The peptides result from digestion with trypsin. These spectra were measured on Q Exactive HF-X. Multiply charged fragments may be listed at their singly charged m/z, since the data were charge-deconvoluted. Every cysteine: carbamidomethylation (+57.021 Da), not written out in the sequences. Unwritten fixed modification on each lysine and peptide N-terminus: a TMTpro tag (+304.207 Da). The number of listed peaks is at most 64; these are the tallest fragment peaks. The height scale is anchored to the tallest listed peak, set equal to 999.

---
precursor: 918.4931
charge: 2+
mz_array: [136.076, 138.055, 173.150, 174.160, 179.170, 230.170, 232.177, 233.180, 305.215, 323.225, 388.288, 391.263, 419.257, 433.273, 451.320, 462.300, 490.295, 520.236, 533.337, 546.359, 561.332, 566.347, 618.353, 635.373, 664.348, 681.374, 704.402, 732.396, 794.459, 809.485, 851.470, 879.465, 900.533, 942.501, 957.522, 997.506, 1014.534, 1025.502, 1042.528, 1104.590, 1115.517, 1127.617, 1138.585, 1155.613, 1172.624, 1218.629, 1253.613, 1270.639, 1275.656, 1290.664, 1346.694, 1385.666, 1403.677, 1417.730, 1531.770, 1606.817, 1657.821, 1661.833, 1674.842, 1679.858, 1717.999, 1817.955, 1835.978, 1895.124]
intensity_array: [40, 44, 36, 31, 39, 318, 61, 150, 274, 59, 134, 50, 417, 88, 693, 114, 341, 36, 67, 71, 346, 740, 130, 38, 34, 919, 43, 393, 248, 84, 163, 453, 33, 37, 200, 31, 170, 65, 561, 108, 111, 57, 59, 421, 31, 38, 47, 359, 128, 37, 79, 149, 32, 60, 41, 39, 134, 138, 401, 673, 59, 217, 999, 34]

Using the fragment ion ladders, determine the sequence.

The precursor is at m/z 918.4931, its charge is 2+, and its neutral mass is 1834.972 Da.

We read the y series from the C-terminus, starting from water plus a proton (19.018):
y1 451.320: +432.302 = K(+304.21)
y2 566.347: +115.027 = D
y3 681.374: +115.027 = a mass that would fit D
y4 794.459: +113.085 = L/I
y5 957.522: +163.063 = Y
y6 1104.590: +147.068 = F
y7 1218.629: +114.039 = N
y8 1275.656: +57.027 = G
y9 1346.694: +71.038 = A
y10 1417.730: +71.036 = A
MH+ - last y ion: 418.25 = N with the terminal +304.21

b-ion ladder, read starting at the N-terminus, from a single proton (1.007):
b1 419.257: +418.250 = N with the terminal +304.21
b2 490.295: +71.038 = A
b3 561.332: +71.037 = A
b4 618.353: +57.021 = G
b5 732.396: +114.043 = N
b6 879.465: +147.069 = F
b7 1042.528: +163.063 = Y
b8 1155.613: +113.085 = L/I
b9 1270.639: +115.026 = a mass that would fit D
b10 1385.666: +115.027 = D
From the last b ion to the whole peptide (MH+ - H2O): 432.30 = K(+304.21)

The steps fix NAAGNFYL(115.026 Da)DK, where a mass stands for residues that they leave open. L is written for L/I.

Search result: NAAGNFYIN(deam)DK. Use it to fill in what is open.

The gap of 115.026 is N(deam), calculated 115.027.
Total: 1834.971 Da calculated, 1834.972 Da from the precursor.

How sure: secure, 99%
Explained peaks:
mz,ion
136.08,immonium Y
305.22,intact tag
391.26,a1
419.26,b1
451.32,y1
462.30,a2
490.30,b2
533.34,a3
561.33,b3
566.35,y2
618.35,b4
664.35,y3-NH3
681.37,y3
704.40,a5
732.40,b5
794.46,y4
851.47,a6
879.47,b6
957.52,y5
1014.53,a7
1025.50,b7-NH3
1042.53,b7
1104.59,y6
1127.62,a8
1138.59,b8-NH3
1155.61,b8
1218.63,y7
1253.61,b9-NH3
1270.64,b9
1275.66,y8
1346.69,y9
1385.67,b10
1417.73,y10
1835.98,p